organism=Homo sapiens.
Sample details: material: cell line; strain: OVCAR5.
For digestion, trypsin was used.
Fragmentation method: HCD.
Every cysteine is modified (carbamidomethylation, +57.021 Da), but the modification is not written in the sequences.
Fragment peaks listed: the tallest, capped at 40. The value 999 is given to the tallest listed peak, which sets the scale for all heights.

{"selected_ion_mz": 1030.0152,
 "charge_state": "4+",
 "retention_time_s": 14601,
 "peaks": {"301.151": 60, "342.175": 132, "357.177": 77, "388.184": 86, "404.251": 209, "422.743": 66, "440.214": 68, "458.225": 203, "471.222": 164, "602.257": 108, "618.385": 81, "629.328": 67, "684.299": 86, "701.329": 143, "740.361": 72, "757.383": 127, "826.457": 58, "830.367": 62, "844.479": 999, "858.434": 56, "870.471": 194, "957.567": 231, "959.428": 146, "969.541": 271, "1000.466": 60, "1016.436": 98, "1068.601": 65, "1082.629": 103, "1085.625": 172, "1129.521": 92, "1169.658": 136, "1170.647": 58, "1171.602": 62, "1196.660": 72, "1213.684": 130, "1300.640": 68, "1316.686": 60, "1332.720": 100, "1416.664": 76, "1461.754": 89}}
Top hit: NNIEMVEEGISTCENLQDLLLSSNSLQQLPETIGSLK
ID confidence: high, 90%
Modifications: only the fixed ones
Molecular formula: C173H290N46O65S2
Theoretical neutral mass: 4116.0243 Da
Error: +1.8 ppm
Bond coverage: 14 of 36
Neutral mass: 4116.032 Da
Interpreted peaks:
  404.251 y4
  618.385 y6
  844.479 y8
  422.743 y8++
  957.567 y9
  1085.625 y10
  1213.684 y11
  342.175 b3
  471.222 b4
  602.257 b5
  701.329 b6
  830.367 b7
  959.428 b8
  1016.436 b9
  1129.521 b10
  826.457 y8-H2O
  1068.601 y10-NH3
  1196.660 y11-NH3
  684.299 b6-NH3
  357.177 internal-NIE